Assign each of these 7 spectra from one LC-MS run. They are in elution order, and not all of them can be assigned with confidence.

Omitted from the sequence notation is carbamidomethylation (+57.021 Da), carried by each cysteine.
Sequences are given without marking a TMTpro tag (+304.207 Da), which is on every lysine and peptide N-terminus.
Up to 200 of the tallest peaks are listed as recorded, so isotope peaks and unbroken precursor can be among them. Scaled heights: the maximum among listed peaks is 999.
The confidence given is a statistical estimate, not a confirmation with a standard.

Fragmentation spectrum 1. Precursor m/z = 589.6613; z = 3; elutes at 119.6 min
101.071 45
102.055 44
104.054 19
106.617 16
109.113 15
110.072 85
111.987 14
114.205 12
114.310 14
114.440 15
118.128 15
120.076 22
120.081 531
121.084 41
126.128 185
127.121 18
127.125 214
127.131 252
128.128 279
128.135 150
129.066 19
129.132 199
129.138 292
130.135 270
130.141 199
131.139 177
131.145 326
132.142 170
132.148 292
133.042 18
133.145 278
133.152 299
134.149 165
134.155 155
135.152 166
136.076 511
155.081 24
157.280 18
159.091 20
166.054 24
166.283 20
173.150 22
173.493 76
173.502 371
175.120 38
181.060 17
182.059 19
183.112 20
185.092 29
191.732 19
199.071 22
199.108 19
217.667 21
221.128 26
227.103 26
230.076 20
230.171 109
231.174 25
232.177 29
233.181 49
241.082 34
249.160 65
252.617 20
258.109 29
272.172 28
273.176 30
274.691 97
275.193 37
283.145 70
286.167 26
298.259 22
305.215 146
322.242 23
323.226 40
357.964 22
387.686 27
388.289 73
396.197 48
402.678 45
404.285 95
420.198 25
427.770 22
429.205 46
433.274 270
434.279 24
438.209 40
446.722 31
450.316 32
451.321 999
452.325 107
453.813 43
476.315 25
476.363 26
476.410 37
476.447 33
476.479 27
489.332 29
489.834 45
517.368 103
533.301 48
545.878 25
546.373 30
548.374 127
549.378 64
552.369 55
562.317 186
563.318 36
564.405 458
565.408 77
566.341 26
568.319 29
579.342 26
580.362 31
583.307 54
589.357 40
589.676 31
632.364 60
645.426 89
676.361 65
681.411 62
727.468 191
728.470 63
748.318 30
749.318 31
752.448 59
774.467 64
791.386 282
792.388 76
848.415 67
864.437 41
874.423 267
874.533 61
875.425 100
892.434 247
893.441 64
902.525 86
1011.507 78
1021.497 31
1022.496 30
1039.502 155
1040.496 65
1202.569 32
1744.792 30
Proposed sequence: QENDTFYIK picked at isotope +1
P(correct): 99%
Peak annotations: imm. Q = 101.071 | imm. E = 102.055 | imm. F = 120.081 | imm. F M+1 = 121.084 | reporter = 126.128 | reporter = 127.121 | reporter = 127.125 | reporter = 127.131 | reporter = 128.128 | reporter = 128.135 | reporter = 129.132 | reporter = 129.138 | reporter = 130.135 | reporter = 130.141 | reporter = 131.139 | reporter = 131.145 | reporter = 132.142 | reporter = 132.148 | reporter = 133.145 | reporter = 133.152 | reporter = 134.149 | reporter = 134.155 | reporter = 135.152 | imm. Y = 136.076 | int ND = 230.076 | tag ion = 305.215 | b1 = 433.274 | b1 M+1 = 434.279 | y1 = 451.321 | y1 M+1 = 452.325 | b2 = 562.317 | b2 M+1 = 563.318 | y2 = 564.405 | y2 M+1 = 565.408 | b3 = 676.361 | y3 = 727.468 | y3 M+1 = 728.470 | b4 = 791.386 | b4 M+1 = 792.388 | a5 = 864.437 | b5-H2O = 874.423 | y4 = 874.533 | b5-H2O M+1 = 875.425 | b5 = 892.434 | b5 M+1 = 893.441 | a6 = 1011.507 | b6-H2O = 1021.497 | b6-H2O M+1 = 1022.496 | b6 = 1039.502 | b7 = 1202.569

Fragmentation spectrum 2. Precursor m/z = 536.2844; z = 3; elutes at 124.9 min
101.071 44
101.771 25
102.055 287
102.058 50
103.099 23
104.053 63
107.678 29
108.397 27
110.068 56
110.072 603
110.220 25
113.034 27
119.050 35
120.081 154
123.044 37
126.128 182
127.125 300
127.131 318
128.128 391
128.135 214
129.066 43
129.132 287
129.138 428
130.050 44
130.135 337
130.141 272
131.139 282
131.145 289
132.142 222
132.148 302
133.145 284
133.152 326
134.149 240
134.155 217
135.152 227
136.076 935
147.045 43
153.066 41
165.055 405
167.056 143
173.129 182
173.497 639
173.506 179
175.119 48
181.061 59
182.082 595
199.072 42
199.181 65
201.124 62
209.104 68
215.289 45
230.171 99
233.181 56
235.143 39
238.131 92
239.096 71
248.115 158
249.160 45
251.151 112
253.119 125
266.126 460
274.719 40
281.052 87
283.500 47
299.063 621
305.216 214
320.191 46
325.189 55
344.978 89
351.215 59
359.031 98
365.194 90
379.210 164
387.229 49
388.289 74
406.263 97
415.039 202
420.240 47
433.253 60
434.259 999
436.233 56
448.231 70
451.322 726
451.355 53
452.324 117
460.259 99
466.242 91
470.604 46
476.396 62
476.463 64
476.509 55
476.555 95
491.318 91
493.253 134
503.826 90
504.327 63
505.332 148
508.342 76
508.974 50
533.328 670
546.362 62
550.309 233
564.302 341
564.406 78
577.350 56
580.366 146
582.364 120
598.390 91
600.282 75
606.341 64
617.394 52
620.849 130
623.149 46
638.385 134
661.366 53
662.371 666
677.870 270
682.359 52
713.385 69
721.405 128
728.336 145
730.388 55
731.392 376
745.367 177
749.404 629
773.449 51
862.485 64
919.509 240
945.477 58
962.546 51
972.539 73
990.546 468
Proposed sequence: EVESIGAHLNAY
P(correct): 99%
Peak annotations: int GA-CO = 101.071 | imm. E = 102.055 | imm. H = 110.072 | reporter = 126.128 | reporter = 127.125 | reporter = 127.131 | reporter = 128.128 | reporter = 128.135 | int GA = 129.066 | reporter = 129.132 | reporter = 129.138 | reporter = 130.135 | reporter = 130.141 | reporter = 131.139 | reporter = 131.145 | reporter = 132.142 | reporter = 132.148 | reporter = 133.145 | reporter = 133.152 | reporter = 134.149 | reporter = 134.155 | reporter = 135.152 | imm. Y = 136.076 | int SI-CO = 173.129 | y1 = 182.082 | int SI = 201.124 | int AH = 209.104 | int HL = 251.151 | y2 = 253.119 | int GAH = 266.126 | tag ion = 305.216 | int HLN = 365.194 | int IGAH = 379.210 | a1 = 406.263 | b1 = 434.259 | int AHLN = 436.233 | a2 = 505.332 | b2 = 533.328 | b8^2 = 564.302 | y5-NH3 = 600.282 | b9^2 = 620.849 | b3 = 662.371 | b10^2 = 677.870 | b11^2 = 713.385 | a4 = 721.405 | y7-NH3 = 728.336 | b4-H2O = 731.392 | y7 = 745.367 | b4 = 749.404 | b5 = 862.485 | b6 = 919.509 | y9 = 945.477 | a7 = 962.546 | b7-H2O = 972.539 | b7 = 990.546

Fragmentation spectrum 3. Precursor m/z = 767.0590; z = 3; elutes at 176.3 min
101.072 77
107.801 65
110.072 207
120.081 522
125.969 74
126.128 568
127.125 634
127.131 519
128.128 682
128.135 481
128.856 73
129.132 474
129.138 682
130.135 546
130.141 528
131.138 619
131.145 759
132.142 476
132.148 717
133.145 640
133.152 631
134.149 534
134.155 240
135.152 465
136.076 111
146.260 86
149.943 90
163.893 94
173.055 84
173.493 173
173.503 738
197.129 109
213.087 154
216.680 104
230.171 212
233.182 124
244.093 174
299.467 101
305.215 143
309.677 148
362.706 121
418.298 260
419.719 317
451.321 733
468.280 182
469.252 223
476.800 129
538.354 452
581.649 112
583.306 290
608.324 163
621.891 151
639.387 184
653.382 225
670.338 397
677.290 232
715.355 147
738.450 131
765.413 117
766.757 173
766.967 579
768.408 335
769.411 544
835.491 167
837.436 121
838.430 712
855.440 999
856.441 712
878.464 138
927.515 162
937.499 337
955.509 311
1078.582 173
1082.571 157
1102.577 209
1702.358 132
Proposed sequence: YDSVSVFN[Deamidated]GAVSDDSK
P(correct): 85%
Alternatives: something unlisted, 15%
Peak annotations: imm. F = 120.081 | reporter = 126.128 | reporter = 127.125 | reporter = 127.131 | reporter = 128.128 | reporter = 128.135 | reporter = 129.132 | reporter = 129.138 | reporter = 130.135 | reporter = 130.141 | reporter = 131.138 | reporter = 131.145 | reporter = 132.142 | reporter = 132.148 | reporter = 133.145 | reporter = 133.152 | reporter = 134.149 | reporter = 134.155 | reporter = 135.152 | imm. Y = 136.076 | int N[Deamidated]G = 173.055 | int N[Deamidated]GA = 244.093 | tag ion = 305.215 | y1 = 451.321 | b1 = 468.280 | y2 = 538.354 | b2 = 583.306 | y3 = 653.382 | b3 = 670.338 | b4 = 769.411 | y5-H2O = 837.436 | b5-H2O = 838.430 | y5 = 855.440 | y5 M+1 = 856.441 | a6 = 927.515 | b6-H2O = 937.499 | b6 = 955.509 | y8 = 1082.571 | b7 = 1102.577

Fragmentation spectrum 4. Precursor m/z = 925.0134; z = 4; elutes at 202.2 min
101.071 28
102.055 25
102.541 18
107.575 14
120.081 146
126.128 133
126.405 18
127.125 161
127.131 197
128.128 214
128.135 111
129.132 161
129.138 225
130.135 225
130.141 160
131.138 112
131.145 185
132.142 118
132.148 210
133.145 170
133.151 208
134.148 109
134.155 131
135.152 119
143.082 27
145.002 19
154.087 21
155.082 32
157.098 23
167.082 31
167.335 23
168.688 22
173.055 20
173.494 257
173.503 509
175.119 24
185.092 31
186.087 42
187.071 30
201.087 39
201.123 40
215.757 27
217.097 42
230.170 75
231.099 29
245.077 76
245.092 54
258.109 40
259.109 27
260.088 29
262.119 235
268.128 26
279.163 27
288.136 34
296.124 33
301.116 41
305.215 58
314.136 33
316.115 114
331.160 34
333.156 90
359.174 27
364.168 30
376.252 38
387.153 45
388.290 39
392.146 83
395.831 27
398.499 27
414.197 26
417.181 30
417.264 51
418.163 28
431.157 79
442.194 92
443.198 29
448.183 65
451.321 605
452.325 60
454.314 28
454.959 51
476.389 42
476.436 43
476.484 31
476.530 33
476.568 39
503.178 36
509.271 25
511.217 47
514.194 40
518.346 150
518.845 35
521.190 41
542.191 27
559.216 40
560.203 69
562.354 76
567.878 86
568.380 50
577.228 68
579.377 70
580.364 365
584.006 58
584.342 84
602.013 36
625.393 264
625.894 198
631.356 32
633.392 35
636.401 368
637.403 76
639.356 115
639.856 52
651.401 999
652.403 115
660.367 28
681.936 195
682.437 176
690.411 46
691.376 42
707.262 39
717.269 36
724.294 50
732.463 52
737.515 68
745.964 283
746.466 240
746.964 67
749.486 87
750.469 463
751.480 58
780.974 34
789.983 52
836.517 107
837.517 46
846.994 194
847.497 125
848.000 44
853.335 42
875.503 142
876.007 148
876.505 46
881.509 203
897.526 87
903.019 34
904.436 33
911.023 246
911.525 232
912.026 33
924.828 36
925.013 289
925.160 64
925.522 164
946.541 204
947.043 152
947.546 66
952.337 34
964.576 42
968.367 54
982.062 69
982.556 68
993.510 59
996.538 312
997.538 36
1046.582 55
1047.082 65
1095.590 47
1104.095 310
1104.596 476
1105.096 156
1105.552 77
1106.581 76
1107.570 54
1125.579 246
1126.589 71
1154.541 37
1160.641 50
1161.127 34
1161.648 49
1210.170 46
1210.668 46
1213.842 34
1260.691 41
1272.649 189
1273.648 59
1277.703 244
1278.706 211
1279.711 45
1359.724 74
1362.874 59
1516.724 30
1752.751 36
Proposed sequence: KGLQVDLQSDGAAAEDIVPSEQSLGQK picked at isotope +1
P(correct): 99%
Peak annotations: imm. Q = 101.071 | imm. E = 102.055 | reporter = 126.128 | reporter = 127.125 | reporter = 127.131 | reporter = 128.128 | reporter = 128.135 | reporter = 129.132 | reporter = 129.138 | reporter = 130.135 | reporter = 130.141 | reporter = 131.138 | reporter = 131.145 | reporter = 132.142 | reporter = 132.148 | reporter = 133.145 | reporter = 133.151 | reporter = 134.148 | reporter = 134.155 | reporter = 135.152 | int SDG = 260.088 | int PSE-H2O = 296.124 | tag ion = 305.215 | int PSE = 314.136 | int AED = 316.115 | int AAED = 387.153 | int PSEQ = 442.194 | int PSEQ M+1 = 443.198 | y1 = 451.321 | y1 M+1 = 452.325 | b3^2 = 454.314 | b4^2 = 518.346 | b4^2 M+1 = 518.845 | y2-NH3 = 562.354 | b5^2 = 567.878 | b5^2 M+1 = 568.380 | y2 = 579.377 | b6^2 = 625.393 | b6^2 M+1 = 625.894 | y3 = 636.401 | y3 M+1 = 637.403 | y9^2 = 639.356 | y9^2 M+1 = 639.856 | b7^2 = 681.936 | b7^2 M+1 = 682.437 | y4-NH3 = 732.463 | b1 = 737.515 | b8^2 = 745.964 | b8^2 M+1 = 746.466 | b8^2 M+2 = 746.964 | y4 = 749.486 | b9-NH3^2 = 780.974 | y5 = 836.517 | y5 M+1 = 837.517 | b10^2 = 846.994 | b10^2 M+1 = 847.497 | b10^2 M+2 = 848.000 | b11^2 = 875.503 | b11^2 M+1 = 876.007 | b11^2 M+2 = 876.505 | b12^2 = 911.023 | b12^2 M+1 = 911.525 | b12^2 M+2 = 912.026 | b13^2 = 946.541 | b13^2 M+1 = 947.043 | b13^2 M+2 = 947.546 | y6 = 964.576 | b14^2 = 982.062 | b14^2 M+1 = 982.556 | b15^2 = 1046.582 | b15^2 M+1 = 1047.082 | b16-NH3^2 = 1095.590 | b16^2 = 1104.095 | b16^2 M+1 = 1104.596 | b16^2 M+2 = 1105.096 | b17^2 = 1160.641 | b18^2 = 1210.170 | b18^2 M+1 = 1210.668 | y22-H2O^2 = 1272.649 | y9 = 1277.703 | y9 M+1 = 1278.706 | y9 M+2 = 1279.711 | b7 = 1362.874

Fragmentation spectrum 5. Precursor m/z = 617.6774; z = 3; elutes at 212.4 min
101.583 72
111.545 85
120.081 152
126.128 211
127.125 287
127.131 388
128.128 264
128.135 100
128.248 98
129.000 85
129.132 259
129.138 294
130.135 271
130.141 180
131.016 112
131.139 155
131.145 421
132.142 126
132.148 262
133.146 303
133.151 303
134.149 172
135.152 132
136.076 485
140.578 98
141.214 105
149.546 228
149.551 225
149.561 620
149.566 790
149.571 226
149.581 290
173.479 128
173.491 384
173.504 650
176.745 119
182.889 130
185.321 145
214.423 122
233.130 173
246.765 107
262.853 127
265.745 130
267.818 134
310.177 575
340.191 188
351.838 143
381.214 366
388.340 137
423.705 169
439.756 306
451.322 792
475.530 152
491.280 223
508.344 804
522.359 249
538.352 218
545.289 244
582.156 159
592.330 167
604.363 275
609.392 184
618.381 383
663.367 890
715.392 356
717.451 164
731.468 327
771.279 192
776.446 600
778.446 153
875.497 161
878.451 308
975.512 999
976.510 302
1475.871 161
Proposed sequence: EGTALVPYGLPCIR picked at isotope +1
P(correct): 99%
Peak annotations: reporter = 126.128 | reporter = 127.125 | reporter = 127.131 | reporter = 128.128 | reporter = 128.135 | reporter = 129.132 | reporter = 129.138 | reporter = 130.135 | reporter = 130.141 | reporter = 131.139 | reporter = 131.145 | reporter = 132.142 | reporter = 132.148 | reporter = 133.146 | reporter = 133.151 | reporter = 134.149 | reporter = 135.152 | imm. Y = 136.076 | b2 = 491.280 | y4 = 545.289 | b3 = 592.330 | b4 = 663.367 | y6 = 715.392 | b5 = 776.446 | y7 = 878.451 | y8 = 975.512 | y8 M+1 = 976.510

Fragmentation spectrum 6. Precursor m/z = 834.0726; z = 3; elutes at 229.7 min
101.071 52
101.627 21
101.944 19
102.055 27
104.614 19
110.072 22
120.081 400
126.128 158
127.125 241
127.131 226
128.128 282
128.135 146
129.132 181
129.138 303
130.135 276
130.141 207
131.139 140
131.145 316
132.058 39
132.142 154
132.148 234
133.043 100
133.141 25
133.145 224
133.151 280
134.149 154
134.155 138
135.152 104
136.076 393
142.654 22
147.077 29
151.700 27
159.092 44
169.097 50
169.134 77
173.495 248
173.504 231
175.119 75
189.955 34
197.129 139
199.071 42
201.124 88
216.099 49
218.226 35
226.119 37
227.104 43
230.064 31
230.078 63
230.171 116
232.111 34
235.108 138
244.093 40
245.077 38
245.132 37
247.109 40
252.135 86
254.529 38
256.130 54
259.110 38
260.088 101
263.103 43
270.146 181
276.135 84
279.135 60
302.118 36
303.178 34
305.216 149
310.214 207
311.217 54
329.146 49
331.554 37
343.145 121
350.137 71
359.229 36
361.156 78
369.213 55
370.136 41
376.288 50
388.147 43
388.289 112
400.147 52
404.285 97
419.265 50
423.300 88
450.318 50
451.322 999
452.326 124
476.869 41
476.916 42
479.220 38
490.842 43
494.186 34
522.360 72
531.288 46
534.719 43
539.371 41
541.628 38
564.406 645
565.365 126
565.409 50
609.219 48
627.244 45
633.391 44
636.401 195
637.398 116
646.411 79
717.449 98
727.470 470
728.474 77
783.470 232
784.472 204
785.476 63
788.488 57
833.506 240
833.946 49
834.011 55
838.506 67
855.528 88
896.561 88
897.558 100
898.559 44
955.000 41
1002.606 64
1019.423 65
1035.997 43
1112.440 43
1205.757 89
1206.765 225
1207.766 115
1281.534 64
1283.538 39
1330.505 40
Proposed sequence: VLEAADGSGIFDEDEDDLQR picked at isotope +2
P(correct): 45%
Alternatives: something unlisted, 55%
Peak annotations: imm. Q = 101.071 | imm. E = 102.055 | imm. F = 120.081 | reporter = 126.128 | reporter = 127.125 | reporter = 127.131 | reporter = 128.128 | reporter = 128.135 | reporter = 129.132 | reporter = 129.138 | reporter = 130.135 | reporter = 130.141 | reporter = 131.139 | reporter = 131.145 | reporter = 132.142 | reporter = 132.148 | reporter = 133.141 | reporter = 133.145 | reporter = 133.151 | reporter = 134.149 | reporter = 134.155 | reporter = 135.152 | y1 = 175.119 | y2 = 303.178 | tag ion = 305.216 | a1 = 376.288 | b1 = 404.285 | y4 = 531.288 | b3 = 646.411 | b4 = 717.449 | b5 = 788.488 | y8 = 1019.423 | y10 = 1281.534

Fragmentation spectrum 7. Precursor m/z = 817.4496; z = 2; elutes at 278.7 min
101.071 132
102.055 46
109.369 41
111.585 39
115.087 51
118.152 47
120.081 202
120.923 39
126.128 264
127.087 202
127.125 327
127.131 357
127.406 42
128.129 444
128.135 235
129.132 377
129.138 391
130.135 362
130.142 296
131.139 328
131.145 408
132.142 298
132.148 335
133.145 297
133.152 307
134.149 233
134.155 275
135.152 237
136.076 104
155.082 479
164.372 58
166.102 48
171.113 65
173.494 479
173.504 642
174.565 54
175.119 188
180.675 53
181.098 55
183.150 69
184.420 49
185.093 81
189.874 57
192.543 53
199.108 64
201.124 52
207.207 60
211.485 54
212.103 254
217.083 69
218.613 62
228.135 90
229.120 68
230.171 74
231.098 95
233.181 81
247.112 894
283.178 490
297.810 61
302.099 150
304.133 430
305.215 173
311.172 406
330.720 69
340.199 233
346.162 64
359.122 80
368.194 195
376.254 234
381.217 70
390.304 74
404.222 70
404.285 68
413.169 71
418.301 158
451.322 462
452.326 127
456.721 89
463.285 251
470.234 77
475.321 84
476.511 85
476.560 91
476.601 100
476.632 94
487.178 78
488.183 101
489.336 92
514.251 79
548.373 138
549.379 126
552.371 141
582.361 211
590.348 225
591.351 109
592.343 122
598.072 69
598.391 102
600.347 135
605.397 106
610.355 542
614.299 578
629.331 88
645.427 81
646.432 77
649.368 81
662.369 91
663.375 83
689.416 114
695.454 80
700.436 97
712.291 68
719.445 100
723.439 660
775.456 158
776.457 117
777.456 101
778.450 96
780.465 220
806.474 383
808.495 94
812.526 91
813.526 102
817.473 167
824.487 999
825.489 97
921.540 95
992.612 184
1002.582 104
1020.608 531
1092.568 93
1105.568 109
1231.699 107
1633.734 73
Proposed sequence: ASFITPVPGGVGPM
P(correct): 99%
Peak annotations: imm. F = 120.081 | reporter = 126.128 | reporter = 127.125 | reporter = 127.131 | reporter = 128.129 | reporter = 128.135 | reporter = 129.132 | reporter = 129.138 | reporter = 130.135 | reporter = 130.142 | reporter = 131.139 | reporter = 131.145 | reporter = 132.142 | reporter = 132.148 | reporter = 133.145 | reporter = 133.152 | reporter = 134.149 | reporter = 134.155 | reporter = 135.152 | int PGG = 212.103 | y2 = 247.112 | y3 = 304.133 | tag ion = 305.215 | int VPGG = 311.172 | int PGGVG = 368.194 | b1 = 376.254 | b2 = 463.285 | a3 = 582.361 | b3-H2O = 592.343 | b3 = 610.355 | y7 = 614.299 | b4 = 723.439 | b5-H2O = 806.474 | b5 = 824.487 | b5 M+1 = 825.489 | b6 = 921.540 | a7 = 992.612 | b7 = 1020.608 | b10 = 1231.699

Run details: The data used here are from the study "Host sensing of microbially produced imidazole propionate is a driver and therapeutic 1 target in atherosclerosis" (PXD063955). Biological source: Mus musculus. The peptides result from digestion with trypsin. Fragmentation: HCD; instrument: Orbitrap Fusion.